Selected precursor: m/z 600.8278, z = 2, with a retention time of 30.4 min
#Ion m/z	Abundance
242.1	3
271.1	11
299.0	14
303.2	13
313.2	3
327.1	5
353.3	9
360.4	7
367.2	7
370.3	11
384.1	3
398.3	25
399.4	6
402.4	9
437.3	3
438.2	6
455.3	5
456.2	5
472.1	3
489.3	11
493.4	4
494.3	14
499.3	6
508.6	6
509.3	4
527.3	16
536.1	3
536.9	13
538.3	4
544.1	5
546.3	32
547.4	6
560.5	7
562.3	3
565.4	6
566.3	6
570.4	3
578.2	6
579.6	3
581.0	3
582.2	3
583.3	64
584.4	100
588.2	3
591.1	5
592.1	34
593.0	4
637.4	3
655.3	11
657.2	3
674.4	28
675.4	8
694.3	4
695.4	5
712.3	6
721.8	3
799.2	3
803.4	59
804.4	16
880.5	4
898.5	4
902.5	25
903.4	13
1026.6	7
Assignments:
m/z 303.2: y2
m/z 489.3: y4
m/z 546.3: y5
m/z 674.4: y6
m/z 803.4: y7
m/z 902.5: y8
m/z 536.9: y10 2+
m/z 299.0: b4
m/z 398.3: b5
m/z 527.3: b6
m/z 655.3: b7
m/z 712.3: b8
m/z 898.5: b10
m/z 1026.6: b11
m/z 509.3: b6-H2O
m/z 637.4: b7-H2O
m/z 694.3: b8-H2O
m/z 695.4: b8-NH3
m/z 880.5: b10-H2O
m/z 271.1: a4
m/z 370.3: a5
m/z 402.4: y3 or y7 2+
m/z 592.1: prec-H2O 2+
m/z 399.4: b5 isotope
m/z 547.4: y5 isotope
m/z 675.4: y6 isotope
m/z 804.4: y7 isotope
m/z 903.4: y8 isotope
Putative peptide: AGGLVEQGSVQR - 99%
Chemical formula: C49H85N17O18
Mass error: +12.6 ppm
Matched intensity: 55%
Backbone bonds with an ion: 8 of 11
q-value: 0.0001
Precursor neutral mass: 1199.641 Da
Residues the ladder does not order: A1-G2, G3-L4, S9-V10

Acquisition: Conditions of this sample: organism: Azotobacter chroococcum; strain: NCIMB 8003; material: cells. Proteins were proteolysed with trypsin. How were the spectra acquired? On Orbitrap Fusion, using CID. Fragment m/z values are accurate only to about 0.5.